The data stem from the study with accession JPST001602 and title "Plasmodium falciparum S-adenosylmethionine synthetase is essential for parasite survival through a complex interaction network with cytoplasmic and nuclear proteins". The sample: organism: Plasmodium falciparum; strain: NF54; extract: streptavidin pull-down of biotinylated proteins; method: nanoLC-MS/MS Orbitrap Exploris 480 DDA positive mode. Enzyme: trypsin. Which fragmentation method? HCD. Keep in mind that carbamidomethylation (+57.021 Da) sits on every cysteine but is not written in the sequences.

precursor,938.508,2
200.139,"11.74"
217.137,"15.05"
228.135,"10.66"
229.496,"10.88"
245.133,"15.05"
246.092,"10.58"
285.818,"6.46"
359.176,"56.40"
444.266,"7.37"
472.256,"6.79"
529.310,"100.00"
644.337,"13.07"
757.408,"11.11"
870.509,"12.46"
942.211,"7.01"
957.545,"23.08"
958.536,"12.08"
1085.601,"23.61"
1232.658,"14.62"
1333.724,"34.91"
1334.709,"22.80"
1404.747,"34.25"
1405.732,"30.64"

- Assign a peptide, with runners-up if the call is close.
  LMNIATFQSLIDPLSGR
Posterior probability: 0.99

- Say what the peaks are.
  NI-CO internal at 200.139, a2 at 217.137, NI internal at 228.135, b2 at 245.133, MN internal at 246.092, b3 at 359.176, a4 at 444.266, b4 at 472.256, y5 at 529.310, b6 at 644.337, y7 at 757.408, y8 at 870.509, y9 at 957.545, y10 at 1085.601, b11 at 1232.658, y12 at 1333.724, y13 at 1404.747

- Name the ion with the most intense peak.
  At m/z 529.310 the ion is y5, which denotes the last 5 residues (PLSGR), charge 1+.

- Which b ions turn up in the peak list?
  b2, b3, b4, b6 and b11.

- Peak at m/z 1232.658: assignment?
  m/z 1232.658 is due to b11, that is, the first 11 residues (LMNIATFQSLI), charge 1+.